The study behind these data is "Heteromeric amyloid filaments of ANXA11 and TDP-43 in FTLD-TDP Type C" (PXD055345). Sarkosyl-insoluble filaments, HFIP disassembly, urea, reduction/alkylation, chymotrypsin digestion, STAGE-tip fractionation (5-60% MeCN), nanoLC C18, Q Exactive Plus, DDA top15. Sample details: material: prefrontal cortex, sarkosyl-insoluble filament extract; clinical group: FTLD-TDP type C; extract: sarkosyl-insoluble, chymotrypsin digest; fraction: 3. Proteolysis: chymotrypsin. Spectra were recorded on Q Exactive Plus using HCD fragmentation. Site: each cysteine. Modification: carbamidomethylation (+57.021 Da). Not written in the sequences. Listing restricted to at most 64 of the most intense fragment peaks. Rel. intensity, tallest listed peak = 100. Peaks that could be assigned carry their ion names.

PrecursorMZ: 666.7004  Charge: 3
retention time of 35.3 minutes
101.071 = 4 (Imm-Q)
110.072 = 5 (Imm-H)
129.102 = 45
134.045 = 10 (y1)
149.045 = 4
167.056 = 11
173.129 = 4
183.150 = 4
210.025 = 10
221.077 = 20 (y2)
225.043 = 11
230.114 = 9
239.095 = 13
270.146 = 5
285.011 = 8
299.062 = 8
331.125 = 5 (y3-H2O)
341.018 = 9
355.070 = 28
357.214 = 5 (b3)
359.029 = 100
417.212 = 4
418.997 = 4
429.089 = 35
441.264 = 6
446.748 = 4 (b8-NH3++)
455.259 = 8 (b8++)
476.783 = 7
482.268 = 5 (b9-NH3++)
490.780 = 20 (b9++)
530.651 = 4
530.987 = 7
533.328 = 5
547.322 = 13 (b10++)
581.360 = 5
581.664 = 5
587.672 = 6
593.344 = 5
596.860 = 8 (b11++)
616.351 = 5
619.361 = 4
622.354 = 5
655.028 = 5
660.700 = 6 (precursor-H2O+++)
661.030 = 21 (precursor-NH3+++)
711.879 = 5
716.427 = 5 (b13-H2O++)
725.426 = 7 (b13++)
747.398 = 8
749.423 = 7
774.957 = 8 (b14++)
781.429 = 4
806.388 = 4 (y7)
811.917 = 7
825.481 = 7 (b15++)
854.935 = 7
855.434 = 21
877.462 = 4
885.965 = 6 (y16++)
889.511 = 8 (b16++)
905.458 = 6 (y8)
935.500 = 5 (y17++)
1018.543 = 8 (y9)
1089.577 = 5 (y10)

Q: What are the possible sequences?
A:
  KVEKVTSHAIVKEVTQSD [99%]

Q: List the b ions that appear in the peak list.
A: b3, b8, b9, b10, b11, b13, b14, b15 and b16.

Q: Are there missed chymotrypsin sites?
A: No site was missed.

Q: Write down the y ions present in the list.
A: y1, y2, y7, y8, y9, y10, y16 and y17.

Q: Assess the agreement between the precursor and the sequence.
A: The deviation from the calculated m/z of 666.7004 is 0.0 ppm.